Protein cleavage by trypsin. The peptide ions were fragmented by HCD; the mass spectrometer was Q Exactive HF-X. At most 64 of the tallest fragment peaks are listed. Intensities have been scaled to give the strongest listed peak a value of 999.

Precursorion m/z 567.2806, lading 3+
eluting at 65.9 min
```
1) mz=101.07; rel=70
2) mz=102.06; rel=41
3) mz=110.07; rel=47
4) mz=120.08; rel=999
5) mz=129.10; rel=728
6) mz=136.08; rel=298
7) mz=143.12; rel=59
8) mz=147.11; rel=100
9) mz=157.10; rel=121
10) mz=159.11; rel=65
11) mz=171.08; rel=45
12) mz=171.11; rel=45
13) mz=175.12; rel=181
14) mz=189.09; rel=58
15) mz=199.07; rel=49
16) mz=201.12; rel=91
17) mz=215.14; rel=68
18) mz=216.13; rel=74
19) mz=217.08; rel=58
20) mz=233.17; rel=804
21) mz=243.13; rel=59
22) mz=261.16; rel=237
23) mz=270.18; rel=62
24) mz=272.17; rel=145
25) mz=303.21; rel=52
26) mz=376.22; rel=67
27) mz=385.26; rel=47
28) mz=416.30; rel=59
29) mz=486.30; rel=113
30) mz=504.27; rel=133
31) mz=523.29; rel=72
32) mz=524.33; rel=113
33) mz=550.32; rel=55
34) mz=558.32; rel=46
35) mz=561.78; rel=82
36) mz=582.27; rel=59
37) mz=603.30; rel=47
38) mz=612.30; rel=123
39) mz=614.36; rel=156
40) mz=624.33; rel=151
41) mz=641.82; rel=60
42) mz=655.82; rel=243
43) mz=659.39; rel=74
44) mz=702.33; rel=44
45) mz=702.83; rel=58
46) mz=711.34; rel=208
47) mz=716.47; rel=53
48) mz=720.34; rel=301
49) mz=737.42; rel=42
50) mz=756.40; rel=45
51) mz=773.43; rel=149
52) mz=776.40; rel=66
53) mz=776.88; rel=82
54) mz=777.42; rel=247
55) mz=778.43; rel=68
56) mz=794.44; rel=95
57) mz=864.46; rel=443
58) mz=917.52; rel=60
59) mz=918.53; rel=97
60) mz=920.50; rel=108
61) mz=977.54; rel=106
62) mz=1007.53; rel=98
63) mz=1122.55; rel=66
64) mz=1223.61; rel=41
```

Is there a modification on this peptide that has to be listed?
Negative.

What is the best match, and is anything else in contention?
FLESTDSFNNELKR, secure, 99%

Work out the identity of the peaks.
mz,ion
175.12,y1
303.21,y2
416.30,y3
659.39,y5
773.43,y6
920.50,y7
1007.53,y8
504.27,y8++
1122.55,y9
561.78,y9++
1223.61,y10
612.30,y10++
655.82,y11++
720.34,y12++
776.88,y13++
261.16,b2
756.40,y6-NH3
603.30,y10-H2O++
711.34,y12-H2O++
233.17,a2
171.08,int ST-H2O
189.09,int ST
199.07,int ES-H2O
215.14,int LE-CO
217.08,int ES
243.13,int LE
102.06,Imm-E
120.08,Imm-F

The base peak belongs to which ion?
The identity of the m/z 120.08 peak is Imm-F: the immonium ion of phenylalanine.